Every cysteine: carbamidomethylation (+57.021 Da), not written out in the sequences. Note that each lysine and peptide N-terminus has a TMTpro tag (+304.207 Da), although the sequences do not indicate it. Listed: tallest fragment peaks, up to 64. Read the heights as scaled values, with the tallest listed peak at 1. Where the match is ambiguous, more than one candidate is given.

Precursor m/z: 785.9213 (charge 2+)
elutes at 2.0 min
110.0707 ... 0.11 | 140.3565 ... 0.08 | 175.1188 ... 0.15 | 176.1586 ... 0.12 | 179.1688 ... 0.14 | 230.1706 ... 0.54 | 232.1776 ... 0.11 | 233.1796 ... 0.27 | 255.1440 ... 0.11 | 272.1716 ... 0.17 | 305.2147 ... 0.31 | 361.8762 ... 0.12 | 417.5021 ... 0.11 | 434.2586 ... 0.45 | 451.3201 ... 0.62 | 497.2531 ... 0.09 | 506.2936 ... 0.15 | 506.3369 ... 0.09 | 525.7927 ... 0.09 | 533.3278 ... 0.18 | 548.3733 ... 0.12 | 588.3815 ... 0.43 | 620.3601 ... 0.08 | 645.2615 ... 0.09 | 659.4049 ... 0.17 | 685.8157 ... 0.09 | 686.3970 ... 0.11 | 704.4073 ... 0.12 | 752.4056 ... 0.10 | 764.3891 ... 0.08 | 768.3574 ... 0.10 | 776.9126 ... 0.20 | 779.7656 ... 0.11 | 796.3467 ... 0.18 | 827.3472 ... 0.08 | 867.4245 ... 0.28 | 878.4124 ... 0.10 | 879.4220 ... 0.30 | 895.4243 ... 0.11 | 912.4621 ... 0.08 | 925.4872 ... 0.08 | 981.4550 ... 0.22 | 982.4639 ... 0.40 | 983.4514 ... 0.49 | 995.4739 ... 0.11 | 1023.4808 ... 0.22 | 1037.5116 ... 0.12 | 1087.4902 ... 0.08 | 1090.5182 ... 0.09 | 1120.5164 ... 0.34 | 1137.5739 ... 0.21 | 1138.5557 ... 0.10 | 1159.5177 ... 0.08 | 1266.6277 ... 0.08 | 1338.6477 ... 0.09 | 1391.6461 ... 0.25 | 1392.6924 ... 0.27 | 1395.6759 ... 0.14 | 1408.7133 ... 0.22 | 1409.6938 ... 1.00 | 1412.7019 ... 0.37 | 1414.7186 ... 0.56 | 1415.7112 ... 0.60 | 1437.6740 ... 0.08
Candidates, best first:
1) ECSDVQPK - 0.98
Mods: only the fixed ones
Precursor mass error: -2.4 ppm
Source protein: NADH dehydrogenase [ubiquinone] 1 alpha subcomplex subunit 2 (NDUFA2, O43678)
Location: 57-64
Species: Homo sapiens
Fragment ions: 305.2147: whole tag | 434.2586: b1 | 451.3201: y1 | 548.3733: y2 | 659.4049: y3-NH3 | 768.3574: a4 | 776.9126: p-H2O²⁺ | 796.3467: b4 | 867.4245: a5 | 895.4243: b5 | 995.4739: a6 | 1023.4808: b6 | 1120.5164: b7 | 1137.5739: y7

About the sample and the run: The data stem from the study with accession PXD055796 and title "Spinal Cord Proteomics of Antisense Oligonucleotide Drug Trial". Source species: Homo sapiens. Experimental condition: run type: fraction series; material: spinal cord tissue; extract: high-pH reversed-phase peptide fraction; fraction: 55. Digestion of the proteins employed trypsin. Setup: Orbitrap Astral, HCD.